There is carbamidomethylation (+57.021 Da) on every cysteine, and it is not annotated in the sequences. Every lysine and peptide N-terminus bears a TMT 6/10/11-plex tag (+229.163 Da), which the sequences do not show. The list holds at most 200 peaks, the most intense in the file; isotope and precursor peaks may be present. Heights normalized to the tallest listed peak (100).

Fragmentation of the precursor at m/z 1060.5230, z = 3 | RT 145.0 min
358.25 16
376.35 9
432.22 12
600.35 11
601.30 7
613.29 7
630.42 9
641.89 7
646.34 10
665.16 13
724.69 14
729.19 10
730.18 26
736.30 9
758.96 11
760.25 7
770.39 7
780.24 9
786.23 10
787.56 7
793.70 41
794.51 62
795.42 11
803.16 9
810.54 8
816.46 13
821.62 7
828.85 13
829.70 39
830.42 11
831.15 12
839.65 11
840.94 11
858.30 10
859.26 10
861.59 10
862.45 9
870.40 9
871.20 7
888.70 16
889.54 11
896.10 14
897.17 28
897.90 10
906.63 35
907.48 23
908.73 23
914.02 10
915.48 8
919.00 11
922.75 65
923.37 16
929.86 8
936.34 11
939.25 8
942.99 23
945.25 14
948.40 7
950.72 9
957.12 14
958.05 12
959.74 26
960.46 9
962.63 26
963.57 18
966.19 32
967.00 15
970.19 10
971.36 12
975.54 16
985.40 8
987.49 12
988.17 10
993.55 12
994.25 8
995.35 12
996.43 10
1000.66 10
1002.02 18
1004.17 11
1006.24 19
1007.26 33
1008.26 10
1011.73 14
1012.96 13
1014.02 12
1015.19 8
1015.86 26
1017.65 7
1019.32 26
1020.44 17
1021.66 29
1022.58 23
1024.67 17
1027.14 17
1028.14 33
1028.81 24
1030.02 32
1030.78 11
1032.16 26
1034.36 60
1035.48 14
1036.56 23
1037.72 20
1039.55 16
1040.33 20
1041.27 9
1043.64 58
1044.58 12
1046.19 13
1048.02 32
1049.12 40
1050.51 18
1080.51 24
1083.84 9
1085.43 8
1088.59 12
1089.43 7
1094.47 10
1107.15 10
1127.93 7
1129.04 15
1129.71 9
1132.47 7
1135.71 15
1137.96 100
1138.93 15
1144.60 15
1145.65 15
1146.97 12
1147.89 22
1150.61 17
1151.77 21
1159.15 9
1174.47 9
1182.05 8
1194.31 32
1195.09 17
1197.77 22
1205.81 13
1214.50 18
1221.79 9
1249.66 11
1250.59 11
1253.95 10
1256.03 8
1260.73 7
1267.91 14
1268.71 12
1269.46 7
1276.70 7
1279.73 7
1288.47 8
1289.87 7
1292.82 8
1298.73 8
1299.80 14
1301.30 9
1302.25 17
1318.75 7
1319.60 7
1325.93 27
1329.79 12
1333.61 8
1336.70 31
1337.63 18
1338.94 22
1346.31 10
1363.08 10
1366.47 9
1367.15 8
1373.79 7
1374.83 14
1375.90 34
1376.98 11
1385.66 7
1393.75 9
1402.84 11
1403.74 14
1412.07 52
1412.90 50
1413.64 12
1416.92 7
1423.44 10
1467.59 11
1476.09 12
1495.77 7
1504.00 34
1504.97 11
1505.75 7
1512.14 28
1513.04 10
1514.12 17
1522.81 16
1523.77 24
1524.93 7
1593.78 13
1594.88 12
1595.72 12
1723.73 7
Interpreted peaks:
y6	646.34
y7 +F	793.70
y8 +I	906.63
y9 +D	1021.66
y10 +E	1150.61
y11 +V	1249.66
y12 +S	1336.70
y14 +GE	1522.81
y15 +A	1593.78
y21(2+)	1298.73
y23(2+) +PE	1412.07
b1 +Q	358.25
b7(2+)	665.16
b10(2+) +EEA	829.70
b12(2+) +GE	922.75
b13(2+) +S	966.19
b14(2+) +V	1015.86
b16(2+) +ED	1137.96
b17(2+) +I	1194.31
b18(2+) +F	1267.91
b20(2+) +SE	1375.90
y12-H2O	1318.75
y21-H2O(2+)	1289.87
y8+i	907.48
y9+i	1022.58
y11+i	1250.59
y12+i	1337.63
y15+i	1594.88
Plausible peptides:
1. QPEKEEEEEAGESVEDIFSEVVGR (confidence 99%)
Monoisotopic mass: 3178.5559 Da; Precursor error: -2.8 ppm; Explained intensity: 23%; Organism: Homo sapiens

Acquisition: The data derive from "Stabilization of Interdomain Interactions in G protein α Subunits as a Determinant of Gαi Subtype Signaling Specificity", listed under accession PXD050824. organism=Homo sapiens. The proteins underwent trypsin digestion. These are CID spectra acquired on Orbitrap Fusion. Fragment m/z values are accurate only to about 0.5.